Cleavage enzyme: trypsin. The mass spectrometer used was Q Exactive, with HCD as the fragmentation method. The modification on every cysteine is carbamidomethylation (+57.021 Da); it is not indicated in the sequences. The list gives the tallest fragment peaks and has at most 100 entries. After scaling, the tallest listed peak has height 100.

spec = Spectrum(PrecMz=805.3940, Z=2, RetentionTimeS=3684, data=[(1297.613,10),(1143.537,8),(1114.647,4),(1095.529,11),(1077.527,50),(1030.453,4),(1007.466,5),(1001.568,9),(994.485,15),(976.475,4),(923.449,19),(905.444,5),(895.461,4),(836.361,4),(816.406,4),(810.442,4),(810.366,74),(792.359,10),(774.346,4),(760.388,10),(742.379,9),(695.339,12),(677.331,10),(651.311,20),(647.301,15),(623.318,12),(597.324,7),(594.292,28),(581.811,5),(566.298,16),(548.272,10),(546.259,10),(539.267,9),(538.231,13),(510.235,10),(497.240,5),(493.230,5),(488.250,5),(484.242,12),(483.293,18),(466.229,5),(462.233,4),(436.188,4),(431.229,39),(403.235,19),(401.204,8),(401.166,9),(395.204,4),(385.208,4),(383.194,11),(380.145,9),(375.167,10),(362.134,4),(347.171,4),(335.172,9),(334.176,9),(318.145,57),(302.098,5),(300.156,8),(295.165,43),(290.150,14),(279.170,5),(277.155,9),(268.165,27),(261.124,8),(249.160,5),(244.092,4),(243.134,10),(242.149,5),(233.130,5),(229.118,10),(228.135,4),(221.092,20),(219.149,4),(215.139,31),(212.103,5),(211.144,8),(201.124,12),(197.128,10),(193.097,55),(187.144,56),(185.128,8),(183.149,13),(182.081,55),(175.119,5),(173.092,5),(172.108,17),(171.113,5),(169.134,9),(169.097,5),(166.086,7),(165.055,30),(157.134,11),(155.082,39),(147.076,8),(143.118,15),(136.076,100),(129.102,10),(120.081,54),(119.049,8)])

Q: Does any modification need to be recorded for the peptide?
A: No reportable modification.

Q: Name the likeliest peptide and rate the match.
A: GYPGYLYTDLATIY
Certainty: very likely, 90%
Close rivals: GYPGYLYTDLATLY, long shot, 5%
Leucine and isoleucine cannot be told apart here.

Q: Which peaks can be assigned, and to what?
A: y1 (182.081) | y2 (295.165) | b2 (221.092) | b3 (318.145) | b4 (375.167) | b5 (538.231) | b6 (651.311) | b9 (1030.453) | b10 (1143.537) | y2-H2O (277.155) | b12-H2O (1297.613) | a2 (193.097) | a3 (290.150) | a4 (347.171) | a5 (510.235) | a6 (623.318) | internal-DLA (300.156) | internal-GYL (334.176) | internal-YTD-H2O (362.134) | internal-YTD (380.145) | internal-TDLA (401.204) | internal-PGYL (431.229) | internal-LYTD (493.230) | internal-GYLY (497.240) | internal-PGYLY (594.292) | internal-PGYLYT (695.339) | imm. Y (136.076)